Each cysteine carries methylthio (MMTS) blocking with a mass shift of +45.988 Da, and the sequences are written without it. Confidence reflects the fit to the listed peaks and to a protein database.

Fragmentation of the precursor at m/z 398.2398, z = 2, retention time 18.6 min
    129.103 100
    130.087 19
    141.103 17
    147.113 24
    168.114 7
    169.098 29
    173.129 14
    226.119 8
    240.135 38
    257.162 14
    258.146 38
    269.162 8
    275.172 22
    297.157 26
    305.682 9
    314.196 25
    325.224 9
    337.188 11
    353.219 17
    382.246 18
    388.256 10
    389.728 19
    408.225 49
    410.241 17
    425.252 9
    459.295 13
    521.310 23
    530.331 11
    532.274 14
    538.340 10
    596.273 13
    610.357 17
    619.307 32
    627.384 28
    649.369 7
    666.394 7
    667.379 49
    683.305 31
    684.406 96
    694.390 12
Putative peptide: unknown

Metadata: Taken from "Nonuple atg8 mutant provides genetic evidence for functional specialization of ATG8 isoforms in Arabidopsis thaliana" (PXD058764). Organism of origin: Arabidopsis thaliana. The sample: strain: Col-0; material: seedlings, 7-day-old; extract: streptavidin pull-down of biotinylated proteins, on-bead trypsin digest. The digesting enzyme was trypsin. Fragmentation was carried out by HCD, with Orbitrap Exploris 480 as the instrument.